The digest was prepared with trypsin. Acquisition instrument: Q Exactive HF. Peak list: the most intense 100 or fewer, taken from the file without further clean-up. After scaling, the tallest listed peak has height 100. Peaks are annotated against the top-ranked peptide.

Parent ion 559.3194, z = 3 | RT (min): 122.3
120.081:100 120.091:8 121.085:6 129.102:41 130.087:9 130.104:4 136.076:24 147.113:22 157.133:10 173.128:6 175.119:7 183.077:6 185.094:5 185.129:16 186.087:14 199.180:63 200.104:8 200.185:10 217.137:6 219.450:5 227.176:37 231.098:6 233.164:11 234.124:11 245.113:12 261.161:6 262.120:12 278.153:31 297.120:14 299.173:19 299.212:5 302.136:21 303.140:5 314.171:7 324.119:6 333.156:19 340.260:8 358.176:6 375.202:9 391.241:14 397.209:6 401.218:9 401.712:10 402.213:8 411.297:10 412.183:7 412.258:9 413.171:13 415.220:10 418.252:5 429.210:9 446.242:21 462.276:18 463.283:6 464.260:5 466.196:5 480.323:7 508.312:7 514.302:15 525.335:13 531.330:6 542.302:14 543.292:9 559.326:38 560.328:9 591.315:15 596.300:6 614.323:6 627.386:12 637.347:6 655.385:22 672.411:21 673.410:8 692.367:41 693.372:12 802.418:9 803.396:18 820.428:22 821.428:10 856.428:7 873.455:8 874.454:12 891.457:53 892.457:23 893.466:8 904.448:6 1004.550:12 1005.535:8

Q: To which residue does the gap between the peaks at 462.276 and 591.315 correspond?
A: Between the peaks lies a gap of 129.039, matching glutamate (E), for which the residue mass is 129.043.

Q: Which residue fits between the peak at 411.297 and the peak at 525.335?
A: The gap equals 114.038 and corresponds to asparagine (N), which has a residue mass of 114.043.

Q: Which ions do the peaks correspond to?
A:
imm(F): 120.081
imm(F) M+1: 121.085
y1-H2O: 129.102
y1-NH3: 130.087
y1-H2O M+1: 130.104
y1: 147.113
internal-LA-CO: 157.133
internal-LA: 185.129
internal-AN: 186.087
a2: 199.180
internal-AQ: 200.104
a2 M+1: 200.185
b2: 227.176
internal-TE: 231.098
internal-FL-CO: 233.164
internal-NF-CO: 234.124
internal-FL: 261.161
internal-NF: 262.120
y2: 278.153
internal-LAN: 299.173
internal-TEA: 302.136
internal-TEA M+1: 303.140
internal-EAL: 314.171
internal-ANF: 333.156
b3: 340.260
internal-NFL: 375.202
y3: 391.241
y7-H2O^2: 401.712
y7-H2O^2 M+1: 402.213
b4: 411.297
internal-LLAN: 412.258
internal-TEAL: 415.220
y8^2: 446.242
y4: 462.276
y4 M+1: 463.283
b5-NH3: 508.312
b5: 525.335
y5: 591.315
b6-NH3: 655.385
b6: 672.411
b6 M+1: 673.410
y6: 692.367
y6 M+1: 693.372
y7-H2O: 802.418
y7-NH3: 803.396
y7: 820.428
y7 M+1: 821.428
y8-H2O: 873.455
y8: 891.457
y8 M+1: 892.457
y8 M+2: 893.466
y9: 1004.550

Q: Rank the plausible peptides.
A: LLLANFLAQTEALMK (prob. 0.99)

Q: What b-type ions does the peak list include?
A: b2, b3, b4, b5 and b6.

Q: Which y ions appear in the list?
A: y1, y2, y3, y4, y5, y6, y7, y8 and y9.